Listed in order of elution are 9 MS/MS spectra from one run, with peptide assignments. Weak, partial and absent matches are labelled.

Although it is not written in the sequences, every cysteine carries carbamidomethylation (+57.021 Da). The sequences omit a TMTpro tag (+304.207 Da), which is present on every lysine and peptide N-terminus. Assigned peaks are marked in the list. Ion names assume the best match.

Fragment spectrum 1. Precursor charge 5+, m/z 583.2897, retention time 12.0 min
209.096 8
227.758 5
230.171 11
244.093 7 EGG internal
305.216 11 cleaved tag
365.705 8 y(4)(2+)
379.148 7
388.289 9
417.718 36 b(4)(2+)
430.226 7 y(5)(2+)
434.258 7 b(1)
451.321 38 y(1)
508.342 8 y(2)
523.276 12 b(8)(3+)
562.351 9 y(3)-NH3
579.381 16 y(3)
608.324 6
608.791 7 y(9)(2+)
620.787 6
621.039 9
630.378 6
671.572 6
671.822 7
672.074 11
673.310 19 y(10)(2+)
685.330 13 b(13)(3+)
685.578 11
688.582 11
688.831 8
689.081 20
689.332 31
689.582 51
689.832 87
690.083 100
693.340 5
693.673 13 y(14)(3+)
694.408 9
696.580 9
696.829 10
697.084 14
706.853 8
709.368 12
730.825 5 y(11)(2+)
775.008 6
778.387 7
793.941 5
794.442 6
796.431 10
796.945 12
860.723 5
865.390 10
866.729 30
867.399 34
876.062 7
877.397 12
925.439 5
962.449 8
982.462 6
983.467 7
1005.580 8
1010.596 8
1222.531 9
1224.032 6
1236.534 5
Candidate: EREDGKEDEGGNEEEAGK + a sodium ion in place of a proton (+21.982 Da) (site open) - fairly confident
Precursor neutral mass: 2911.412 Da

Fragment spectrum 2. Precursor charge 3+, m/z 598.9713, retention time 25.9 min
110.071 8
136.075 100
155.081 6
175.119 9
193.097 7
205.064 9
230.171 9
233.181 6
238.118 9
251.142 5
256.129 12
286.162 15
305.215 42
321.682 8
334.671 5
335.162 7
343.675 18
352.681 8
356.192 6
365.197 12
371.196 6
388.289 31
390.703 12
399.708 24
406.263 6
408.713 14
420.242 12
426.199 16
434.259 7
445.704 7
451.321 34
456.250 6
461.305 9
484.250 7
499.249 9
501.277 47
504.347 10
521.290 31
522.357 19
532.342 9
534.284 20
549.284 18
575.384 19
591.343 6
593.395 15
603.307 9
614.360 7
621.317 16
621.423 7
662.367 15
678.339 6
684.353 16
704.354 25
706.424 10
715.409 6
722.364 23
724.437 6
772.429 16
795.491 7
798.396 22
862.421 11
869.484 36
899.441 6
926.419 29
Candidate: unassigned
Precursor neutral mass: 1793.892 Da

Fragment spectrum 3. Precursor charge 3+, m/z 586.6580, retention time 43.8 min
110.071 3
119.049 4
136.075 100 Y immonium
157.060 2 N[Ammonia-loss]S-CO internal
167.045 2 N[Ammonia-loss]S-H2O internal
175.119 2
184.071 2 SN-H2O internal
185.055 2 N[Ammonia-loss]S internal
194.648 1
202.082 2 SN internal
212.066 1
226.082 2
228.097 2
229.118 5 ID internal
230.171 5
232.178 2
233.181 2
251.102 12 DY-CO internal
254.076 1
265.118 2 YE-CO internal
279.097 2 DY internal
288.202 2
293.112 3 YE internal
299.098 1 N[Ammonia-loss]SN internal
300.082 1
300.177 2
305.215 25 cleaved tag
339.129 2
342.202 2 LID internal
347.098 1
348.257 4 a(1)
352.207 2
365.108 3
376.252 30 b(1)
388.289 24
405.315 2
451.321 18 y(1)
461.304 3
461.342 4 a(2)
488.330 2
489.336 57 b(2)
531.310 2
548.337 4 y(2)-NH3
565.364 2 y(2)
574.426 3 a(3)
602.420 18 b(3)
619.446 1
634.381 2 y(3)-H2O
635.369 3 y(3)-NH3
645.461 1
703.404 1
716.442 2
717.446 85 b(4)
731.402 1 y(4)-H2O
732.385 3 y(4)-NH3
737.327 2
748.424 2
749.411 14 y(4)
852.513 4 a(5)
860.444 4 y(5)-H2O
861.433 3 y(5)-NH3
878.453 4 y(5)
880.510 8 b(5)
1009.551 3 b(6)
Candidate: ALIDYEN[Ammonia-loss]SNK - tentative; or ALIDYENSN[Ammonia-loss]K - doubtful
These differ only in where the modification sits.
Precursor neutral mass: 1756.952 Da

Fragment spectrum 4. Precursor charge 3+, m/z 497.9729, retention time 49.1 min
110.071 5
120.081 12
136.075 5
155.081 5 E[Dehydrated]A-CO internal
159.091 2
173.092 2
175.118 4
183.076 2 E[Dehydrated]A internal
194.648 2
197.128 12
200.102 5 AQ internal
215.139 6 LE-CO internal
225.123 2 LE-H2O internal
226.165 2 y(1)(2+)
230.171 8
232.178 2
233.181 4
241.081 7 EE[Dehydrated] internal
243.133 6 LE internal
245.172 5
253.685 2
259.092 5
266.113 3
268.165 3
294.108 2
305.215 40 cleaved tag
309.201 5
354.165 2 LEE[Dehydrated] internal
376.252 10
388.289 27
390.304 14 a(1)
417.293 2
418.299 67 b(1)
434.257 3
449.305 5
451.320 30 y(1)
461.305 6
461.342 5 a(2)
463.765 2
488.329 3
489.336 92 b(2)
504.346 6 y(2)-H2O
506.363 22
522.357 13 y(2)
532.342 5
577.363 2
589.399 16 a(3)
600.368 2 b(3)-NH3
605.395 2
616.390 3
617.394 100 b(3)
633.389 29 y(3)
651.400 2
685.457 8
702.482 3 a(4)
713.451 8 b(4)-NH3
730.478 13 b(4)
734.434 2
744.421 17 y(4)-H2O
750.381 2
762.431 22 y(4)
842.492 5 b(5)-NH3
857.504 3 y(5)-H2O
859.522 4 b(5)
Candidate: LAQLEE[Dehydrated]AK - leaning; or LAQLE[Dehydrated]EAK - doubtful
These differ only in where the modification sits.
Precursor neutral mass: 1490.897 Da

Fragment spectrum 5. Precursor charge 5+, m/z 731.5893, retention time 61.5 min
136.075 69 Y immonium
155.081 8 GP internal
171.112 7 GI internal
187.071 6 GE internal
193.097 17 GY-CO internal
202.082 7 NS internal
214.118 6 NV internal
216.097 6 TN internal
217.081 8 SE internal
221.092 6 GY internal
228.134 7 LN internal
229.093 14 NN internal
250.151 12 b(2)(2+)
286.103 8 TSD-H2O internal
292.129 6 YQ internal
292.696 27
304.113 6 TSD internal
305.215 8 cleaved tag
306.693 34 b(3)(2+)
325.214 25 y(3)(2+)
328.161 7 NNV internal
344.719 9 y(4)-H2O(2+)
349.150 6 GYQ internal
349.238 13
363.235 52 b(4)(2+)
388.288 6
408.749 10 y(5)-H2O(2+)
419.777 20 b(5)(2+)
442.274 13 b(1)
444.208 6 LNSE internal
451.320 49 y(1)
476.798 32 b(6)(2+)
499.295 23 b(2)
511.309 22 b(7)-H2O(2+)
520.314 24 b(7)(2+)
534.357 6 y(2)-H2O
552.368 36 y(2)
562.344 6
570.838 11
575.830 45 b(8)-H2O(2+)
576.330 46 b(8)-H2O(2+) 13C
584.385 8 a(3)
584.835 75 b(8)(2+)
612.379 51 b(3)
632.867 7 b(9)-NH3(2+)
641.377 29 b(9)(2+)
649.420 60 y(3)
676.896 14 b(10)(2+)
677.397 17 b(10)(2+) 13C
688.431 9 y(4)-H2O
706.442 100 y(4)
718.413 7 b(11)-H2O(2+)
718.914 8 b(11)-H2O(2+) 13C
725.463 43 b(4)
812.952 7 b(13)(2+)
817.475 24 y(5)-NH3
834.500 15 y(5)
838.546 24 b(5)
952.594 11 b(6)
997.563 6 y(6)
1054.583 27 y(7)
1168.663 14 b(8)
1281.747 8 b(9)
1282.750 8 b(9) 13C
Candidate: HGIILNSEIATNGETSDTLNNVGYQGPTK at M+2 - fairly confident
Matched intensity: 95%
Precursor neutral mass: 3652.910 Da (M+2 peak)

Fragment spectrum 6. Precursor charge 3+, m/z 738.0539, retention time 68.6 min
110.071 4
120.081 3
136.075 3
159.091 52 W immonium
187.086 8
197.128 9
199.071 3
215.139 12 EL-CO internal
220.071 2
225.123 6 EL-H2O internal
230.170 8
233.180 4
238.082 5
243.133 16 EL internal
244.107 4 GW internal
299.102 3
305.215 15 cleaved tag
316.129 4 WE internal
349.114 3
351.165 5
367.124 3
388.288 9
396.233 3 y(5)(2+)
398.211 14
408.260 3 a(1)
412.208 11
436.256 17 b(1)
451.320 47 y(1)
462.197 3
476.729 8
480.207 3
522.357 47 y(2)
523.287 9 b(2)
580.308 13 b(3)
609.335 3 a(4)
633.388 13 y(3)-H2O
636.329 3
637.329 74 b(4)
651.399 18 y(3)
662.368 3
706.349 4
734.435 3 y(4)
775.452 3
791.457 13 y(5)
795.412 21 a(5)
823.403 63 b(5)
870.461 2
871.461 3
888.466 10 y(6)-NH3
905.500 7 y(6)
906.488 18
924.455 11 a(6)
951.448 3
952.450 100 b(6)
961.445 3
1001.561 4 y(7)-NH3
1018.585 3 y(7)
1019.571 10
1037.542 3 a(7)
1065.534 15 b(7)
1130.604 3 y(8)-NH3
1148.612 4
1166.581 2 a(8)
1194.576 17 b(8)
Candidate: MSGGWELELNGT[Dehydrated]EAK - fairly confident
Matched intensity: 79%
Precursor neutral mass: 2211.140 Da

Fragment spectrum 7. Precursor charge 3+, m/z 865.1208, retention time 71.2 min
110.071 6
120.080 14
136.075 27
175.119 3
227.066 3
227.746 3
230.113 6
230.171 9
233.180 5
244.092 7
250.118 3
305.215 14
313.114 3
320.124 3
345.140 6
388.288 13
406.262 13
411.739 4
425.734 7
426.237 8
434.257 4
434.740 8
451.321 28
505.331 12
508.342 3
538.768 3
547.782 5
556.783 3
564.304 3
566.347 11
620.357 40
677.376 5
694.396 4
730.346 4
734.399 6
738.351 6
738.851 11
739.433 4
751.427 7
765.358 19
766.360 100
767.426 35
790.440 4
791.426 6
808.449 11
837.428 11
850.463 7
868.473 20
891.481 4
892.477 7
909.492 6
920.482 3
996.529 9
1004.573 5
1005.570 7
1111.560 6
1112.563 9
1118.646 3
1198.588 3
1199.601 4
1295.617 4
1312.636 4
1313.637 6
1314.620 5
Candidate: no confident match
Precursor neutral mass: 2592.341 Da

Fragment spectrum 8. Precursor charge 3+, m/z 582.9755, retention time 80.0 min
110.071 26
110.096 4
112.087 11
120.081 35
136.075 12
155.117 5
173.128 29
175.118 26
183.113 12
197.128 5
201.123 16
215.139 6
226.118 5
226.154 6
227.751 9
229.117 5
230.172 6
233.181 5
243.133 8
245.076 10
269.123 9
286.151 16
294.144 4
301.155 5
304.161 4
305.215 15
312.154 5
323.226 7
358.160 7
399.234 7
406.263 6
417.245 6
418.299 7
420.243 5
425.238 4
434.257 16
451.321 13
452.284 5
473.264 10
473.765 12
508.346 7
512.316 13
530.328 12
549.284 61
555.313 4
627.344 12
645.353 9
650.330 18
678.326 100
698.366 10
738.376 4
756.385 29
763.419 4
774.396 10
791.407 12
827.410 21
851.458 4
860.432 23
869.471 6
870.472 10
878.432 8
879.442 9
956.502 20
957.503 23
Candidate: not identified
Precursor neutral mass: 1745.905 Da

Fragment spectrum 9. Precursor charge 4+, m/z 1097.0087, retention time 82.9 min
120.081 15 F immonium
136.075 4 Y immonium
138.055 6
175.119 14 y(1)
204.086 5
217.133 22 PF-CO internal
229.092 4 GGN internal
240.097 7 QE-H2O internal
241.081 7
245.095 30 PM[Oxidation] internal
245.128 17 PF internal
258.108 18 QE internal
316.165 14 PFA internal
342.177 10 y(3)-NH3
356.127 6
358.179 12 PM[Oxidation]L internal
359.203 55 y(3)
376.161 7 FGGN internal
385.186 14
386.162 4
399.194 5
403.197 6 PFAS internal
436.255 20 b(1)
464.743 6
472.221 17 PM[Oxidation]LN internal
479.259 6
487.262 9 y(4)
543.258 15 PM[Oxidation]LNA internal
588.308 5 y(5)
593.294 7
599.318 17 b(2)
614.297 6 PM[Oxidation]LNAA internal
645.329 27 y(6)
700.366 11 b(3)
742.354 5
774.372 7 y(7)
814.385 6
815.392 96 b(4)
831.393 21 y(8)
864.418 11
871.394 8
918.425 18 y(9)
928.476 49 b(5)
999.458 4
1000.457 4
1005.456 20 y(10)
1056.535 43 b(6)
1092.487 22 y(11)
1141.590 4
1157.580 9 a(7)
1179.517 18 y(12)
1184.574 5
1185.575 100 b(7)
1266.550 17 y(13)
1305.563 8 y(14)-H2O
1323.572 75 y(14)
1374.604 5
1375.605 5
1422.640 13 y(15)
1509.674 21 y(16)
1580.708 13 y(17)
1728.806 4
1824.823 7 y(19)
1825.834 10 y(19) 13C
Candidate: MYTDIQEPM[Oxidation]LNAAQEQFGGNPFASVGSSSSSGEGTQPSR at M+2 - fairly confident; or MYTDIQEPM[Oxidation]LNAAQEQFGGN[Deamidated]PFASVGSSSSSGEGTQPSR at M+1 - doubtful
The extra dalton could be deamidation or an isotope peak.
Matched intensity: 88%
Precursor neutral mass: 4384.006 Da (M+2 peak)

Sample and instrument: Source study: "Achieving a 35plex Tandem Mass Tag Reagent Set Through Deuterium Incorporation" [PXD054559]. Species sampled: Homo sapiens. Sample conditions: material: cells. The proteins were cleaved with trypsin. Fragmentation | HCD.